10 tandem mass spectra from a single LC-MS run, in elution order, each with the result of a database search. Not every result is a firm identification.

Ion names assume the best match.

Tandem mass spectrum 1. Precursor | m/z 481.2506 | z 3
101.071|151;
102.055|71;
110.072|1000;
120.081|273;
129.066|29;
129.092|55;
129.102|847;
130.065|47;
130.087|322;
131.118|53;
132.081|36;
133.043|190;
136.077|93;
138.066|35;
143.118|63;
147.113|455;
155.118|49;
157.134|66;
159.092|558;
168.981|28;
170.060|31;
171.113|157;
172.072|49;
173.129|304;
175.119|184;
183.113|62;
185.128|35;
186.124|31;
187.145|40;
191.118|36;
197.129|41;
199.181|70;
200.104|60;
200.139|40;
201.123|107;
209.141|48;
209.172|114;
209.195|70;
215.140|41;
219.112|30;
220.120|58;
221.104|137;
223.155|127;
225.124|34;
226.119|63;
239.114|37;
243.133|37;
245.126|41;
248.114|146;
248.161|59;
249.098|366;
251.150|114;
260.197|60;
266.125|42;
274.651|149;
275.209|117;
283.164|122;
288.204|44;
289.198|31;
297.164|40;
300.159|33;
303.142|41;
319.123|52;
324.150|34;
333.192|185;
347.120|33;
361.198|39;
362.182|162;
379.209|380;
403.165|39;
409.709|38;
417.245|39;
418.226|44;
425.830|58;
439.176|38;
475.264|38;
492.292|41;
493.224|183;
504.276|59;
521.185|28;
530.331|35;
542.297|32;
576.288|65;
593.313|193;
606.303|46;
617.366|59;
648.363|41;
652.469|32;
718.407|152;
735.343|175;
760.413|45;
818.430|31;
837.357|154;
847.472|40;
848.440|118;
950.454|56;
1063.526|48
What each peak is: 147.11 is y1 +K | 333.19 is y2 +W | 493.22 is y3 +C(+57.02) | 606.30 is y4 +I | 735.34 is y5 +E | 848.44 is y6 +I | 200.14 is b2 +KA | 593.31 is b5 +QQH | 297.16 is b5++ | 418.23 is b7++ +IE | 129.10 is y1-H2O | 130.09 is y1-NH3 | 183.11 is b2-NH3 | 220.12 is b4-NH3++ | 576.29 is b5-NH3 | 818.43 is b7-NH3 | 409.71 is b7-NH3++ | 379.21 is QHI internal | 403.17 is EIC(+57.02) internal | 101.07 is imm Q | 102.06 is imm E | 110.07 is imm H | 133.04 is imm C(cam) | 159.09 is imm W
Top candidate: KAQQHIEIC(+57.02)WK picked at isotope +1 99%
Backbone bonds with an ion: 7 of 10
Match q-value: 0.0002
Neutral mass: 1440.730 Da (M+1 peak)
Order taken from the database: K1-A2, Q3-H5

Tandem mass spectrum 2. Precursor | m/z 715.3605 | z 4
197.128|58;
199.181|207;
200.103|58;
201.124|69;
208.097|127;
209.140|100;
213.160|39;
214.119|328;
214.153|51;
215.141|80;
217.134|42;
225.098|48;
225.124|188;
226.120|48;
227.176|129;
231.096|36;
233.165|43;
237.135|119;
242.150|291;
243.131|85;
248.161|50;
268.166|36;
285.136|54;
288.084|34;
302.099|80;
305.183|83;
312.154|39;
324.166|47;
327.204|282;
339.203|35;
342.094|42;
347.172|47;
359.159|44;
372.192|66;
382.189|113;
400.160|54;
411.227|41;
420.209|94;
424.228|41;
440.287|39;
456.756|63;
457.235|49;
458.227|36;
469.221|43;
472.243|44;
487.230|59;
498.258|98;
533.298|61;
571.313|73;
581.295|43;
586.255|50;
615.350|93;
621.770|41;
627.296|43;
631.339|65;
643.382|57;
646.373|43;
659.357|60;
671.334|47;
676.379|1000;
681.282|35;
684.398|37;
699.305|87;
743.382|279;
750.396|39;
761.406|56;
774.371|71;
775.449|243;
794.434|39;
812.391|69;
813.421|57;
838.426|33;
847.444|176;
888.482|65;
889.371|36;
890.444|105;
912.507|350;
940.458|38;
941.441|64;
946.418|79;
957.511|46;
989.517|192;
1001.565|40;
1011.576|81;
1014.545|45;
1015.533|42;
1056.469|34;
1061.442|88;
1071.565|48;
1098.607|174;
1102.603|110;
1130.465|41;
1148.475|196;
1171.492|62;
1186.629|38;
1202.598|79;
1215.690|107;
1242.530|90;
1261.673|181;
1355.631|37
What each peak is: 676.38 is y6 | 775.45 is y7 +V | 912.51 is y8 +H | 456.76 is y8++ | 1011.58 is y9 +V | 1098.61 is y10 +S | 1261.67 is y11 +Y | 631.34 is y11++ | 838.43 is y15++ | 242.15 is b2 +LQ | 339.20 is b3 +P | 940.46 is b8 | 659.36 is y6-NH3 | 225.12 is b2-NH3 | 347.17 is b6-NH3++ | 214.15 is a2 | 226.12 is PAG internal | 268.17 is VPA internal | 302.10 is DDA internal | 324.17 is SVH internal | 382.19 is PFH internal | 469.22 is PFHS internal | 487.23 is YSVH internal
Top candidate: LQPFHSTELEDDAIYSVHVPAGLYR picked at isotope +1 80%; another sequence or form 20%
Neutral mass: 2857.413 Da (M+1 peak)

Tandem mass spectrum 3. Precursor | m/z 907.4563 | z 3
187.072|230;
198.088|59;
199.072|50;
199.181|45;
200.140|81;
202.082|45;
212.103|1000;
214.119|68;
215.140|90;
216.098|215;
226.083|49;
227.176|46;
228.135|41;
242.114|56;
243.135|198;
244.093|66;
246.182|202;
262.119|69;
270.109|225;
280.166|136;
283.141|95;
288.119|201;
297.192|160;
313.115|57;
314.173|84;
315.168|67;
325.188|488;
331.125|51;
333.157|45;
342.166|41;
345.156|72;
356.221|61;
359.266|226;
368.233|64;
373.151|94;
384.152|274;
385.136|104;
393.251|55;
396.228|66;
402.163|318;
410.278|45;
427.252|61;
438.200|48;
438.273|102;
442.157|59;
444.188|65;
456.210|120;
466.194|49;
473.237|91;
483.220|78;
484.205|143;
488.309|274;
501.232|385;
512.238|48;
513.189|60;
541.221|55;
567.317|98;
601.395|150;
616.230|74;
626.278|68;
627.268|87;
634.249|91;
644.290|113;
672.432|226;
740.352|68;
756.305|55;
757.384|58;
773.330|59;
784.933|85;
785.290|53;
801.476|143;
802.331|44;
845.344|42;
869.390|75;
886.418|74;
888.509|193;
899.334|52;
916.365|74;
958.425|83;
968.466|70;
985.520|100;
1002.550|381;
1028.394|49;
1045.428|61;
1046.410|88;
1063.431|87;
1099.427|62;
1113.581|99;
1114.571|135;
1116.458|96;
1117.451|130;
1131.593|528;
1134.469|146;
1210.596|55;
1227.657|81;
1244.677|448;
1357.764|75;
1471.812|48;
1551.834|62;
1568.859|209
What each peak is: 393.25 is y3 +VFK | 325.19 is y5++ +QQ | 1210.60 is y19++ | 187.07 is b2 +GE | 512.24 is b5-H2O
Top candidate: GELTELGWKFFNLM(+15.99)HHNQQVFK picked at isotope +1 25%; another sequence or form 75%
Neutral mass: 2719.347 Da (M+1 peak)

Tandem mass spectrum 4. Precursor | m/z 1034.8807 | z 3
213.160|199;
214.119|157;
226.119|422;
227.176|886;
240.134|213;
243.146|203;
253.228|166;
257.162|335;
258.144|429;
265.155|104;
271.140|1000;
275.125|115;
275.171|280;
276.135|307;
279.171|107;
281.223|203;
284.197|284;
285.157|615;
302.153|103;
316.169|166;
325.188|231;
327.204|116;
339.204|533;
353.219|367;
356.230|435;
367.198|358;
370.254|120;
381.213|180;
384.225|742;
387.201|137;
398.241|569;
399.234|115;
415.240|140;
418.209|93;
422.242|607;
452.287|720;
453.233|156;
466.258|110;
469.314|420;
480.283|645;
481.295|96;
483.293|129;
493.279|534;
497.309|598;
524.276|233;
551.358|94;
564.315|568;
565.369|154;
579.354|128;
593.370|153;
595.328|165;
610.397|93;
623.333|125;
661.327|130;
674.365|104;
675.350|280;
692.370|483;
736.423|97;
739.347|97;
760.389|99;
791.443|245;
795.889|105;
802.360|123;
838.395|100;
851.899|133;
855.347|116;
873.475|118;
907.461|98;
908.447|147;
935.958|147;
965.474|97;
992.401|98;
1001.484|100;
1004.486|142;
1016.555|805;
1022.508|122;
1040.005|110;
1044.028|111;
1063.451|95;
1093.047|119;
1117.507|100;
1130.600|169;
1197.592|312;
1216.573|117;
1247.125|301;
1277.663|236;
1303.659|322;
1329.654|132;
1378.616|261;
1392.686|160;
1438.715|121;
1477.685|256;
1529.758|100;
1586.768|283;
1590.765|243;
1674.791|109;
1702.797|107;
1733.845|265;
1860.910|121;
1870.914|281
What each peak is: 275.17 is y2 +QK | 422.24 is y3 +F | 493.28 is y4 +A | 564.32 is y5 +A | 692.37 is y6 +Q | 791.44 is y7 +V | 1016.56 is y9 +PQ | 1130.60 is y10 +N | 1277.66 is y11 +F | 1392.69 is y12 +D | 1529.76 is y13 +H | 1586.77 is y14 +G | 1733.85 is y15 +F | 1870.91 is y16 +H | 935.96 is y16++ | 1004.49 is y17++ +H | 1040.01 is y18++ +A | 1197.59 is y21++ +CVL | 1247.13 is y22++ +V | 1303.66 is y23++ +L | 1438.72 is y26++ +GNV | 227.18 is b2 +LL | 284.20 is b3 +G | 398.24 is b4 +N | 497.31 is b5 +V | 610.40 is b6 +L | 1044.03 is b19++ | 257.16 is y2-H2O | 258.14 is y2-NH3 | 675.35 is y6-NH3 | 381.21 is b4-NH3 | 480.28 is b5-NH3 | 593.37 is b6-NH3 | 469.31 is a5 | 213.16 is VL internal | 214.12 is NV internal | 226.12 is PQ internal | 271.14 is GNV internal | 275.13 is HH internal | 276.14 is FQ internal | 285.16 is LGN internal | 302.15 is VCV internal | 316.17 is LVC internal | 325.19 is PQV internal | 327.20 is NVL internal | 384.23 is LGNV internal | 415.24 is VLVC internal | 418.21 is QAAF internal
Top candidate: LLGNVLVCVLAHHFGHDFNPQVQAAFQK 99%
Backbone bonds with an ion: 22 of 27
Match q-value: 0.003
Neutral mass: 3101.620 Da
Order taken from the database: C8-L10, P20-Q21, Q27-K28

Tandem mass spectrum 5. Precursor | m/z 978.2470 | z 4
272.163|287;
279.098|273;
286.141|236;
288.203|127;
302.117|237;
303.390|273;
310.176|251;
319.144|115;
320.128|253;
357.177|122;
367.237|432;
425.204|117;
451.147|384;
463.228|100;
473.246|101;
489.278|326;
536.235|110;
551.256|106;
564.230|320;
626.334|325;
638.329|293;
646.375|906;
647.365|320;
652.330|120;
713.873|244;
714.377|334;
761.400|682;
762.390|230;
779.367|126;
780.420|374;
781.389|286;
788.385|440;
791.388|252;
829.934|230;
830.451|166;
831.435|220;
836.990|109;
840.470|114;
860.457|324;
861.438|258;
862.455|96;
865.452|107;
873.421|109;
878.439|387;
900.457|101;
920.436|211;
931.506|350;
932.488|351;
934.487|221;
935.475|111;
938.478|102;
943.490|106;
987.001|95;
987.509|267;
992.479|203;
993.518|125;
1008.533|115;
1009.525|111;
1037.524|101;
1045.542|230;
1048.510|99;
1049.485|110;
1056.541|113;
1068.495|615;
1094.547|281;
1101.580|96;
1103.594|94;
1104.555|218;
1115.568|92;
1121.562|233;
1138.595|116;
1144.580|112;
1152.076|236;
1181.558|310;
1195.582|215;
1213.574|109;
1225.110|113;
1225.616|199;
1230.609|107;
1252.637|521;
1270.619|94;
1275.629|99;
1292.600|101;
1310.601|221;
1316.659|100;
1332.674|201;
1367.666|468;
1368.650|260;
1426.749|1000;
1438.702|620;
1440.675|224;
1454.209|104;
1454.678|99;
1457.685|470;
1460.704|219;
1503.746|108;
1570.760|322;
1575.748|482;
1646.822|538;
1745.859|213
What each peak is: 288.20 is y2 +LR | 646.38 is y5 +MQV | 761.40 is y6 +D | 860.46 is y7 +V | 931.51 is y8 +A | 1094.55 is y9 +Y | 1252.64 is y11 +GT | 1367.67 is y12 +D | 1438.70 is y13 +A | 1575.75 is y14 +H | 788.39 is y14++ | 1646.82 is y15 +A | 1745.86 is y16 +V | 873.42 is y16++ | 987.00 is y18++ +NL | 1225.11 is y22++ | 1454.21 is y26++ | 1503.75 is y27++ +V | 1121.56 is y30+++ +DIK | 1332.67 is b12 | 779.37 is y14-H2O++ | 1316.66 is y24-NH3++ | 1115.57 is b10-NH3 | 286.14 is LGD internal | 357.18 is ELN internal | 451.15 is GDYD internal | 1225.62 is y22++ 13C
Top candidate: VLGDYDIKVEQ(+0.98)AEFSELNLVAHADGTYAVDMQVLR 30%; VLGDYDIKVEQAEFSELN(+0.98)LVAHADGTYAVDMQVLR 20%; VLGDYDIKVEQAEFSELNLVAHADGTYAVDMQVLR picked at isotope +1 15%; another sequence or form 35%
Neutral mass: 3908.959 Da

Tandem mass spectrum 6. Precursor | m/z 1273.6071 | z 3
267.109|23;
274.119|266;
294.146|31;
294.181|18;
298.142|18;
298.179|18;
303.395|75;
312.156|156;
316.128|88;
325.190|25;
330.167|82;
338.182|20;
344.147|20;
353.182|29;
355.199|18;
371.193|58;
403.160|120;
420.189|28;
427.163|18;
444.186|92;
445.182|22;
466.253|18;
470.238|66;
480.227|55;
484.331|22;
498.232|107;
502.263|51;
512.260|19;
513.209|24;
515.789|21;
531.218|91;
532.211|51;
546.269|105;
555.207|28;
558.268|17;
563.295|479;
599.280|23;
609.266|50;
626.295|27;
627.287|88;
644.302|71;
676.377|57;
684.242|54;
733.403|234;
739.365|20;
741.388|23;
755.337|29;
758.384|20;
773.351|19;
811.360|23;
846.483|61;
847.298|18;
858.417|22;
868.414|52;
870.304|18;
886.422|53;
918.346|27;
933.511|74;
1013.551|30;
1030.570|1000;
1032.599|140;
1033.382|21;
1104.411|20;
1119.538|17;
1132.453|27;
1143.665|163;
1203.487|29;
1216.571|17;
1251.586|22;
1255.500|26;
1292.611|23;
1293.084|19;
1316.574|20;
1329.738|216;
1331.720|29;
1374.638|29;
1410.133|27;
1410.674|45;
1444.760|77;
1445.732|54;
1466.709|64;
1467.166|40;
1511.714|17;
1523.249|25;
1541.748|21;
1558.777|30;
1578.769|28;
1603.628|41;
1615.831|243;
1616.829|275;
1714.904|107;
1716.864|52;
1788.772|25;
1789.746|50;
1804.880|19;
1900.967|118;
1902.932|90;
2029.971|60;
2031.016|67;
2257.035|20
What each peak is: 338.18 is y2 +YR | 563.30 is y4 +PQ | 676.38 is y5 +L | 733.40 is y6 +G | 846.48 is y7 +L | 933.51 is y8 +S | 1030.57 is y9 +P | 515.79 is y9++ | 1143.67 is y10 +L | 1329.74 is y11 +W | 1444.76 is y12 +D | 1558.78 is y13 +N | 1615.83 is y14 +G | 1714.90 is y15 +V | 1900.97 is y16 +W | 1293.08 is y22++ | 1374.64 is y23++ +Y | 1410.13 is y24++ +A | 1466.71 is y25++ +L | 1523.25 is y26++ +I | 330.17 is b3 +EIS | 773.35 is b6 +WEQ | 886.42 is b7 +I | 1788.77 is b15 | 546.27 is y4-NH3 | 1013.55 is y9-NH3 | 1541.75 is y13-NH3 | 1578.77 is y27-NH3++ | 312.16 is b3-H2O | 498.23 is b4-H2O | 627.29 is b5-H2O | 755.34 is b6-H2O | 868.41 is b7-H2O | 1216.57 is b10-NH3 | 267.11 is HE internal | 274.12 is SW internal | 298.18 is LPS internal | 316.13 is WE internal | 353.18 is EQI-H2O internal | 355.20 is PSLG internal | 371.19 is EQI internal | 403.16 is SWE internal | 444.19 is WEQ internal | 531.22 is SWEQ internal | 1616.83 is y14 13C
Top candidate: EISWEQILAYGDMN(+0.98)HEWVGNDWLPSLGLPQYR picked at isotope +1 90%
Backbone bonds with an ion: 21 of 31
Neutral mass: 3817.799 Da (M+1 peak)
Order taken from the database: E1-S3, W4-Q6, G11-H15, P29-Q30, Y31-R32

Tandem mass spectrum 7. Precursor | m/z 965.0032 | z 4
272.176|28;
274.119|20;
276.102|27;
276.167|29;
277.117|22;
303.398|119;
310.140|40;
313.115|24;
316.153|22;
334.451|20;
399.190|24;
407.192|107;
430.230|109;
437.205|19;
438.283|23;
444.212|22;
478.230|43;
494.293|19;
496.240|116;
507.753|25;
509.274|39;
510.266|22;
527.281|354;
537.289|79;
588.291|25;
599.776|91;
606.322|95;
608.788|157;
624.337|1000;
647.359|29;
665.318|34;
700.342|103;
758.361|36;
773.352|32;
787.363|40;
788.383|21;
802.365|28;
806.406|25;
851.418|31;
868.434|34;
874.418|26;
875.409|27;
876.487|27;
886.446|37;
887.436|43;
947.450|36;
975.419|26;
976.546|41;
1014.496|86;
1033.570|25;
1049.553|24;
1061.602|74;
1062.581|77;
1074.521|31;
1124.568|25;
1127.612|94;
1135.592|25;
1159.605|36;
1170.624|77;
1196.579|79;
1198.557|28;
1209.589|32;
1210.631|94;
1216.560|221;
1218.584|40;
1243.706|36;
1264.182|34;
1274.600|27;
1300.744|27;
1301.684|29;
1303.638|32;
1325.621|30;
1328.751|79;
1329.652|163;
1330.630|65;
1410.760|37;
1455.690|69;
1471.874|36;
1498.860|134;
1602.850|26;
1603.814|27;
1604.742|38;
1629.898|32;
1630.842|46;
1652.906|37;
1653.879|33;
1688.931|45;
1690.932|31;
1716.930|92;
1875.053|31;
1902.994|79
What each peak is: 430.23 is y4 | 527.28 is y5 +P | 624.34 is y6 +P | 1410.76 is y13 | 1652.91 is y15 +EL | 876.49 is y16++ +V | 976.55 is y18++ +SL | 1061.60 is y20++ +GL | 1170.62 is y22++ +SM | 537.29 is b5 | 700.34 is b6 +Y | 787.36 is b7 +S | 886.45 is b8 +V | 1014.50 is b9 +Q | 507.75 is b9++ | 1216.56 is b11 +SD | 608.79 is b11++ | 1329.65 is b12 +I | 665.32 is b12++ | 758.36 is b13++ +W | 316.15 is y3-NH3 | 509.27 is y5-H2O | 510.27 is y5-NH3 | 606.32 is y6-H2O | 868.43 is b8-H2O | 1198.56 is b11-H2O | 599.78 is b11-H2O++ | 274.12 is WS internal | 276.10 is SMG internal | 310.14 is PPD internal | 407.19 is PPPD internal | 444.21 is QSDI internal | 478.23 is YSVQ internal
Top candidate: LQGTHYSVQSDIWSMGLSLVELSIGRYPIPPPDAK picked at isotope +2 90%
Backbone bonds with an ion: 16 of 34
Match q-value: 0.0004
Neutral mass: 3855.984 Da (M+2 peak)
Order taken from the database: L1-H5, S10-D11, S14-M15, G16-L17, S18-L19, E21-L22, S23-I29, P32-K35

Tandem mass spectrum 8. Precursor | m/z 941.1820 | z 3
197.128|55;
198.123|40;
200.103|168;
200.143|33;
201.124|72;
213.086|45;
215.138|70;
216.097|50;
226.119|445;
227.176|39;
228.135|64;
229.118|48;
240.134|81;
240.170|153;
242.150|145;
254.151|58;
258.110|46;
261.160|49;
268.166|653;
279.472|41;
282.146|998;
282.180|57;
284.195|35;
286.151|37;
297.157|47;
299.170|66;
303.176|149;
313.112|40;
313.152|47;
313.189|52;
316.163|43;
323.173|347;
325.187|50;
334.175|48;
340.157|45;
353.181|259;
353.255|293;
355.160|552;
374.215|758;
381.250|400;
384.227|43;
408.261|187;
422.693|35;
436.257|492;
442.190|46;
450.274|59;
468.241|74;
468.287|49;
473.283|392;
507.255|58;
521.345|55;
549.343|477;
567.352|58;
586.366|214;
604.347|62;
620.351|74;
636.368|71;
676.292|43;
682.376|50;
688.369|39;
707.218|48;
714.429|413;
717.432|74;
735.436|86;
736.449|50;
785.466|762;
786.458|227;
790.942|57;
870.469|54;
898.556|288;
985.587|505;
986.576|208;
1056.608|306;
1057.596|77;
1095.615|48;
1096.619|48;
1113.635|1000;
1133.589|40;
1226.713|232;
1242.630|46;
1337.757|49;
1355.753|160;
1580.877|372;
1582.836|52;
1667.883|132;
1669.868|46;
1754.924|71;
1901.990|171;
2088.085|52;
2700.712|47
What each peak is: no assignments
Top candidate: not identified
Neutral mass: 2820.524 Da

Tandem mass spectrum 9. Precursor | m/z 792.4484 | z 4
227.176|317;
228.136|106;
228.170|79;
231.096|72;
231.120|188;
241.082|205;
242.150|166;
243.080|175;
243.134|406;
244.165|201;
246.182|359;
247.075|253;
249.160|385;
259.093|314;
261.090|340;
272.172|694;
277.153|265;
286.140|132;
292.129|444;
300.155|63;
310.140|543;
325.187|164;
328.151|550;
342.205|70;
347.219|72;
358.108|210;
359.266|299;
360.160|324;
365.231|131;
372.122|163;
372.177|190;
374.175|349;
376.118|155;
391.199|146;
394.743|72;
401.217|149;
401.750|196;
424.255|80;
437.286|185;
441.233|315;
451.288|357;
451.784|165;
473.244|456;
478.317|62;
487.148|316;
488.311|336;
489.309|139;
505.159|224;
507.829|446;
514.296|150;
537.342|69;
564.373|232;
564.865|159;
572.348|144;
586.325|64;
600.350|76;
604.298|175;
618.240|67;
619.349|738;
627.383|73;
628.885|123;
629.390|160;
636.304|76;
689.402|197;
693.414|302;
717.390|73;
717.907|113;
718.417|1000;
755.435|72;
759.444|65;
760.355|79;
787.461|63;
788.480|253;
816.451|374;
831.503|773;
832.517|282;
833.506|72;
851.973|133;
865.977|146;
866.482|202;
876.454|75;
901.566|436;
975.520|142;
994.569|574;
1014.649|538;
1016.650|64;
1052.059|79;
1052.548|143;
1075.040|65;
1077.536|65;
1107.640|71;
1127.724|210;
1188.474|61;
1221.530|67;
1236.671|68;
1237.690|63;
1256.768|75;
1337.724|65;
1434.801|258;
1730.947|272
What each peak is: 246.18 is y2 +VK | 359.27 is y3 +L | 488.31 is y4 +E | 619.35 is y5 +M | 718.42 is y6 +V | 831.50 is y7 +L | 994.57 is y8 +Y | 1107.64 is y9 +L | 1236.67 is y10 +E | 1337.72 is y11 +T | 1434.80 is y12 +P | 717.91 is y12++ | 228.17 is b2 +VK | 365.23 is b3 +H | 689.40 is b6 +PNI | 788.48 is b7 +V | 394.74 is b7++ | 901.57 is b8 +L | 451.29 is b8++ | 1014.65 is b9 +L | 507.83 is b9++ | 1127.72 is b10 +I | 564.37 is b10++ | 1256.77 is b11 +E | 628.89 is b11++ | 693.41 is b12++ +E | 816.45 is b14++ +MD | 1730.95 is b15 +V | 865.98 is b15++ | 347.22 is b3-H2O | 227.18 is LL internal | 228.14 is NI internal | 231.10 is TE internal | 241.08 is EE-H2O internal | 243.08 is EM-H2O internal | 243.13 is IE internal | 247.08 is MD internal | 249.16 is LY-CO internal | 259.09 is EE internal | 261.09 is EM internal | 277.15 is LY internal | 310.14 is PTE-H2O internal | 325.19 is PNI internal | 328.15 is PTE internal | 342.21 is ELV internal | 358.11 is EMD-H2O internal | 360.16 is VME internal | 372.18 is IEE internal | 374.18 is MEL internal | 376.12 is EMD internal | 424.26 is PNIV internal | 441.23 is PTEL internal | 473.24 is LVME internal | 489.31 is LYLV internal | 505.16 is EEMD internal | 537.34 is PNIVL internal | 604.30 is PTELY internal | 629.39 is b11++ 13C | 866.48 is b15++ 13C
Top candidate: VKHPNIVLLIEEMDVPTELYLVMELVK picked at isotope +2 99%
Backbone bonds with an ion: 21 of 26
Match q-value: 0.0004
Neutral mass: 3165.764 Da (M+2 peak)
Order taken from the database: V1-K2, P4-I6, M13-D14, V26-K27

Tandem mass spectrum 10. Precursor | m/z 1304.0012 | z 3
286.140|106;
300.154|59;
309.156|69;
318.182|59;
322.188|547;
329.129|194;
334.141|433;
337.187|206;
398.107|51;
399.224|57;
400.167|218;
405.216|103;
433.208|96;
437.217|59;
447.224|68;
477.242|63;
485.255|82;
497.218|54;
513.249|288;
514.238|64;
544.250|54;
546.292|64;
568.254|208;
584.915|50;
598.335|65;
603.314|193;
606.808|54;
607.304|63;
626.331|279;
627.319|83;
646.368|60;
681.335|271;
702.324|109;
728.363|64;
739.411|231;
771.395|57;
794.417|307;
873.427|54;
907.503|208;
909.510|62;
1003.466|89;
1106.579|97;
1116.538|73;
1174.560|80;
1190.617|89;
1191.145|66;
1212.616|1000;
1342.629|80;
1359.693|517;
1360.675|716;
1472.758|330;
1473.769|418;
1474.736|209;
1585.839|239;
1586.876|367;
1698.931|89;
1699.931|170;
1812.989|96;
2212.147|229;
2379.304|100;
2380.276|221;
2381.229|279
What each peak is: 322.19 is y2 +FR | 437.22 is y3 +N(+0.98) | 1003.47 is y8 | 1116.54 is y9 +L | 607.30 is y10++ +P | 1360.68 is y11 +F | 1473.77 is y12 +L | 1699.93 is y14 +LL | 1812.99 is y15 +L | 2212.15 is y19 | 1106.58 is y19++ | 2380.28 is y21 +PA | 1190.62 is y21++ | 334.14 is b3 +FAD | 433.21 is b4 +V | 546.29 is b5 +L | 603.31 is b6 +G | 1174.56 is b11 | 1342.63 is y11-H2O | 728.36 is y12-H2O++ | 405.22 is a4 | 286.14 is ADV internal | 300.15 is GLE internal | 329.13 is PAC(+57.02) internal | 337.19 is PAPA internal | 399.22 is ADVL internal | 400.17 is APAC(+57.02) internal | 497.22 is PAPAC(+57.02) internal | 513.25 is PAC(+57.02)AL internal | 568.25 is PAPAC(+57.02)A internal | 626.33 is PAC(+57.02)ALL internal
Top candidate: FADVLGLEEEALGSVPAPAC(+57.02)ALLLLFPLTAQHEN(+0.98)FR 55%; another sequence or form 45%
Neutral mass: 3908.982 Da

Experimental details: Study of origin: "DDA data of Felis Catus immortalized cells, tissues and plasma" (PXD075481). Species: Felis catus. Experimental condition: material: brain tissue; health: healthy. Digestion enzyme: trypsin. Recorded with HCD fragmentation (instrument: Q Exactive HF).